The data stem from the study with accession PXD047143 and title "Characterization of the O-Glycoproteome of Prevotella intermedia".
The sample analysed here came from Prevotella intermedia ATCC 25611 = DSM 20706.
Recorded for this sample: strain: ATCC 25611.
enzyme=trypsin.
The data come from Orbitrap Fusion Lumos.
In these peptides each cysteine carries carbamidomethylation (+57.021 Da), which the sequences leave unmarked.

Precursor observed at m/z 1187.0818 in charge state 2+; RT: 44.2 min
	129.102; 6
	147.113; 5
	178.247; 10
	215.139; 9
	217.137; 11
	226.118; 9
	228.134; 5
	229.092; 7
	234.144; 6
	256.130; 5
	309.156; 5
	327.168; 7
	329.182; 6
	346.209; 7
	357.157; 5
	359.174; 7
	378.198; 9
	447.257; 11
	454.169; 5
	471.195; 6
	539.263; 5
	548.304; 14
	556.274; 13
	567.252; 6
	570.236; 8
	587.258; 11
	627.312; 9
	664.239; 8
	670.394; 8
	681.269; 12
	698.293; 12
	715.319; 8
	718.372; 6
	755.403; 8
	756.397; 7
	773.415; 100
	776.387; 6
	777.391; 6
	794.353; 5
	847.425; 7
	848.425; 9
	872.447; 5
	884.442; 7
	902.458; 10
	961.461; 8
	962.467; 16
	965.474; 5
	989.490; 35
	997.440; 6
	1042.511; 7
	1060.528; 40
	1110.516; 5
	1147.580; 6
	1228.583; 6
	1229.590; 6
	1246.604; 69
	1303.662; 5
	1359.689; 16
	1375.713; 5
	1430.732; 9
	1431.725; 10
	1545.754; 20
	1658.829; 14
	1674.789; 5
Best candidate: MLNNNQIDAIWASEPQTTQAK
Assignment confidence: 99%
Competing matches: none in contention
Matched intensity: 75%; Bond coverage: 15 of 20; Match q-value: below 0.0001; Neutral mass: 2372.149 Da
Fragment matches: y1-H2O (129.102) | y1 (147.113) | a2 (217.137) | int PQ (226.118) | int LN (228.134) | int NN (229.092) | int PQT-H2O (309.156) | int PQT (327.168) | y3-NH3 (329.182) | y3 (346.209) | b3 (359.174) | y4 (447.257) | int NNNQ (471.195) | y5 (548.304) | int PQTTQ (556.274) | b5-NH3 (570.236) | b5 (587.258) | int PQTTQA (627.312) | b6-NH3 (698.293) | b6 (715.319) | y7-H2O (755.403) | y7-NH3 (756.397) | y7 (773.415) | y8-H2O (884.442) | y8 (902.458) | y9 (989.490) | b9-NH3 (997.440) | y10-H2O (1042.511) | y10 (1060.528) | b10-NH3 (1110.516) | y11-H2O (1228.583) | y11-NH3 (1229.590) | y11 (1246.604) | y12 (1359.689) | y13 (1430.732) | y13 isotope (1431.725) | y14 (1545.754) | y15 (1658.829)